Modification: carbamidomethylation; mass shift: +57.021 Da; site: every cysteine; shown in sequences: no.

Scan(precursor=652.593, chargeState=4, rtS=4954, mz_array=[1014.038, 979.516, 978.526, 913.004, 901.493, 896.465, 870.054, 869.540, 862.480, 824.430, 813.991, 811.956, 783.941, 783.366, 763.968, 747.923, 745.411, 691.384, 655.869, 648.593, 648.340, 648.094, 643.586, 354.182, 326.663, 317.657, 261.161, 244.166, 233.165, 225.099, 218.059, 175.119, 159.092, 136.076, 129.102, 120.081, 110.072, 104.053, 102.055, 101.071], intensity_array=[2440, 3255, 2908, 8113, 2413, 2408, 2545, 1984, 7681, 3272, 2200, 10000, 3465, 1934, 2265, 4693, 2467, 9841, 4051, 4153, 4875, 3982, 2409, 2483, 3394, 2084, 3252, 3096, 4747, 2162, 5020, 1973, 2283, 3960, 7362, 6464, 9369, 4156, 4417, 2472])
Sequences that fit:
1. HSNNKAMTTGAIAAMLSTILYSRR | 0.90
PTMs: none
Chemical formula: C110H187N35O34S2
Calculated mass: 2606.3421 Da
Share of listed intensity explained: 57%
Observed mass: 2606.343 Da
Assignments:
| m/z | ion |
|---|---|
| 104.053 | imm M |
| 110.072 | imm H |
| 136.076 | imm Y |
| 175.119 | y1 |
| 225.099 | b2 |
| 317.657 | b6-H2O++ |
| 326.663 | b6++ |
| 648.094 | prec-H2O++++ |
| 648.340 | prec-NH3++++ |
| 648.593 | prec-NH3++++ isotope |
| 655.869 | y11++ |
| 691.384 | y12++ |
| 747.923 | y13++ |
| 783.366 | b7 |
| 811.956 | y15++ |
| 862.480 | y16++ |
| 913.004 | y17++ |
| 978.526 | y18++ |
| 1014.038 | b20++ |

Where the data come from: This sample is of Homo sapiens origin. Sample details: extract: K-GG peptide immunoprecipitation; treatment: none. Proteins were digested with trypsin. Fragmented using HCD.